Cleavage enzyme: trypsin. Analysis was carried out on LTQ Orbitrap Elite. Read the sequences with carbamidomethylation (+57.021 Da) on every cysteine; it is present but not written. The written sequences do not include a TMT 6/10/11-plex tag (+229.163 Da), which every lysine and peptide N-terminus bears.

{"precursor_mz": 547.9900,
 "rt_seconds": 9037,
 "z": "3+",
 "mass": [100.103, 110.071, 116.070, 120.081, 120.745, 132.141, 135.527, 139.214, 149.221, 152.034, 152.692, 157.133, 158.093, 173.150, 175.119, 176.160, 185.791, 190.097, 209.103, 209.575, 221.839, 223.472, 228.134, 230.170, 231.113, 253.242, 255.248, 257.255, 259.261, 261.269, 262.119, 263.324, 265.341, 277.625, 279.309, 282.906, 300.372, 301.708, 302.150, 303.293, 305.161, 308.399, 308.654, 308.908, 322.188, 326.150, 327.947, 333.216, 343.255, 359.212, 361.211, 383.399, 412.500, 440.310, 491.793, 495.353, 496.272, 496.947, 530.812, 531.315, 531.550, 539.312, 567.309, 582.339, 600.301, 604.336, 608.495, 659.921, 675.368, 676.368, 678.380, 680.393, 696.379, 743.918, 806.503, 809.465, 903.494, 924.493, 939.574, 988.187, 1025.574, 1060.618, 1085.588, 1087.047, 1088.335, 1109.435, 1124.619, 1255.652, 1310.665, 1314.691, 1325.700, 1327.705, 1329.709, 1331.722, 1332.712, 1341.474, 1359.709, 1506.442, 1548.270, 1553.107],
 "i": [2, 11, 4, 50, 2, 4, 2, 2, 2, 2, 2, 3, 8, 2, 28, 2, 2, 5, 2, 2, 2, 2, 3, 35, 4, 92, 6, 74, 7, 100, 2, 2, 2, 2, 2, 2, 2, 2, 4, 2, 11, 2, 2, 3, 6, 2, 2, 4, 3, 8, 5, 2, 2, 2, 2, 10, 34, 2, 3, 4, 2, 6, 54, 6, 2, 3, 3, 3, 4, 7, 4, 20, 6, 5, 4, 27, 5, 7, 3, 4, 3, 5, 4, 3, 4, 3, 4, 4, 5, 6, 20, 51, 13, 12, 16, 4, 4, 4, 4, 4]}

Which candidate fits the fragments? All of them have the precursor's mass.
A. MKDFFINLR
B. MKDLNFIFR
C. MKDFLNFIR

Final answer: B, MKDLNFIFR.

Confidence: confident
Fragment annotation: 120.081: imm F | 230.170: tag ion | 175.119: y1 | 809.465: y6 | 305.161: y2-NH3 | 158.093: y1-NH3 | 924.493: y7 | 582.339: y4 | 322.188: y2 | 696.379: y5 | 1060.618: b5 | 361.211: b1 | 333.216: a1 | 530.812: b5 2+